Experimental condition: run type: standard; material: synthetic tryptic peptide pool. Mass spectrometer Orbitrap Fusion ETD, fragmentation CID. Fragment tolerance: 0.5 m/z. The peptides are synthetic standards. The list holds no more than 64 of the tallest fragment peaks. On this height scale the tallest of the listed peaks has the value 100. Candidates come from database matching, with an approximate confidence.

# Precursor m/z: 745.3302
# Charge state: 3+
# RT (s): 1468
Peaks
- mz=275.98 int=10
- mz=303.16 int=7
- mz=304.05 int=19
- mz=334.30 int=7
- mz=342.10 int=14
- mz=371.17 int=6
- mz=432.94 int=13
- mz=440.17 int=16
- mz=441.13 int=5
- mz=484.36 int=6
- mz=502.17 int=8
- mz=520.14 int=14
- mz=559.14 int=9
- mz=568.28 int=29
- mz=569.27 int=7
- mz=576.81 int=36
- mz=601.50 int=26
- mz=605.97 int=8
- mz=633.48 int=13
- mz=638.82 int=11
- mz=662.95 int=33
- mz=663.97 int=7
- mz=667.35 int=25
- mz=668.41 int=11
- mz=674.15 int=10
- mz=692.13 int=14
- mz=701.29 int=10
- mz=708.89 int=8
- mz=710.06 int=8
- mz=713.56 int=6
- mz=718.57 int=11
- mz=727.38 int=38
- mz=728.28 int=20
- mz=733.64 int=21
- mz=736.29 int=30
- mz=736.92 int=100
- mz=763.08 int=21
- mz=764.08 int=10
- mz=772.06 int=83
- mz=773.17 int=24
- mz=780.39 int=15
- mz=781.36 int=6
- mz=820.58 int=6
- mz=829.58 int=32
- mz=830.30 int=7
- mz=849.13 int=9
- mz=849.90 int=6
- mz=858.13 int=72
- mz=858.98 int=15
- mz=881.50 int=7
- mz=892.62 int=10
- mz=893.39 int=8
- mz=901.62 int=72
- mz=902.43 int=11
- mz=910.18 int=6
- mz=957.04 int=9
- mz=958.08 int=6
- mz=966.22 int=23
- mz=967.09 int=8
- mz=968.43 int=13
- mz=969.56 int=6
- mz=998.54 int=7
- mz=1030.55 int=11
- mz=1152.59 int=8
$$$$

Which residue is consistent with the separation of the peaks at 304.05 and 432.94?
The step is 128.89; glutamate (E) has residue mass 129.04 and matches it.

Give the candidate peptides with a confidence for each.
C[+39.9949]C[+57.0215]ESGDAFNNKSTLVQHQR, 90%

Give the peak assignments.
275.98 is a2 | 303.16 is y2 | 304.05 is b2 | 334.30 is y5²⁺ | 432.94 is b3 | 440.17 is y3 | 441.13 is y3 iso1 | 520.14 is b4 | 559.14 is b5-H2O | 568.28 is y4 | 569.27 is y4 iso1 | 601.50 is y16³⁺ | 605.97 is y10²⁺ | 662.95 is y11²⁺ | 667.35 is y5 | 668.41 is y5 iso1 | 674.15 is b6-H2O | 692.13 is b6 | 727.38 is y12-H2O²⁺ or b13²⁺ | 736.29 is y12²⁺ | 763.08 is b7 or y13-H2O²⁺ | 772.06 is y13²⁺ | 780.39 is y6 | 781.36 is y6 iso1 | 820.58 is y14-H2O²⁺ | 829.58 is y14²⁺ | 858.13 is y15²⁺ | 881.50 is y7 | 901.62 is y16²⁺ | 910.18 is b8 | 966.22 is y17²⁺ or b17²⁺ | 968.43 is y8 | 969.56 is y8 iso1 | 1030.55 is b18²⁺

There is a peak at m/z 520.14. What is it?
The peak at m/z 520.14 is assigned to b4, which represents the first 4 residues (CCES), charge 1+.

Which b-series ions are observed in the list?
b2, b3, b4, b6, b8 and b18.

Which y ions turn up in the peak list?
y2, y3, y4, y5, y6, y7, y8, y10, y11, y12, y13, y14, y15 and y16.